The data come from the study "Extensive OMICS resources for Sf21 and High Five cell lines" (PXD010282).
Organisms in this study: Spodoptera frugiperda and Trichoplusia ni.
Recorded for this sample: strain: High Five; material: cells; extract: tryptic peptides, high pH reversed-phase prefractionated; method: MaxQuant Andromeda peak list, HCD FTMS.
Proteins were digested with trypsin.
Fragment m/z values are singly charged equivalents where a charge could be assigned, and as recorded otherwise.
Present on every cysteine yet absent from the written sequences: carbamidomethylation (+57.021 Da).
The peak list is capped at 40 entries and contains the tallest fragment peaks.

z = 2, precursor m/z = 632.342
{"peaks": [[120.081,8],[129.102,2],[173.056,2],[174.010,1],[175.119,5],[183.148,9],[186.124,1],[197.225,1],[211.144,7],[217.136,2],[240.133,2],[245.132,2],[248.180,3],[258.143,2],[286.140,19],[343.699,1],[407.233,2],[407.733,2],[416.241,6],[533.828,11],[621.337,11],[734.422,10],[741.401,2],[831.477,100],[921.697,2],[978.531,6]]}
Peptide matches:
#1 GDLFPLTTMLR	very strong, 99%
Theoretical neutral mass: 1262.6693 Da; Bond coverage: 6 of 10; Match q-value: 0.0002
Marked peaks: 831.477: y7; 286.140: b3; 621.337: y5; 734.422: y6; 183.148: int. PL-CO; 120.081: immonium F; 211.144: int. PL; 978.531: y8; 416.241: y7²⁺; 175.119: y1; 258.143: a3; 245.132: int. ML; 217.136: int. ML-CO; 173.056: b2; 407.733: y7-NH3²⁺; 407.233: y7-H2O²⁺